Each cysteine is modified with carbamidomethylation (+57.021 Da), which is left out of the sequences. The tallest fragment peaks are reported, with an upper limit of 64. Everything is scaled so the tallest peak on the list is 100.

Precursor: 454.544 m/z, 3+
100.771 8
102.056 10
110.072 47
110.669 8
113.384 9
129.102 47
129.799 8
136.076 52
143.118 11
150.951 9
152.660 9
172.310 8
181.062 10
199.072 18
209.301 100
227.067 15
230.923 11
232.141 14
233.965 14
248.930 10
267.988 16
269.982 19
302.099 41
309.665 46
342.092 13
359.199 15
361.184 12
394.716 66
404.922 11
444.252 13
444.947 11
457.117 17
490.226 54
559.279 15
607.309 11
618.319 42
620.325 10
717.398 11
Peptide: EDDDVAVKEEGR, 99%
PTMs: none; Theoretical neutral mass: 1360.6107 Da; Intensity explained: 40%; Backbone bonds with an ion: 8 of 11; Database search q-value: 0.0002; Precursor neutral mass: 1360.610 Da
Assignments: y7(2+) (394.716), y4 (490.226), y5(2+) (309.665), y5 (618.319), b4-H2O (457.117), y10(2+) (559.279), b2-H2O (227.067), y6(2+) (359.199), y2 (232.141), b3-H2O (342.092), y8(2+) (444.252), y3 (361.184), a1 (102.056)

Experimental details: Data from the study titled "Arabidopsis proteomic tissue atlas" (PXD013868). The sample is from Arabidopsis thaliana. Proteins were cut into peptides with trypsin. Peptides were fragmented with HCD and the spectra were recorded on Q Exactive HF.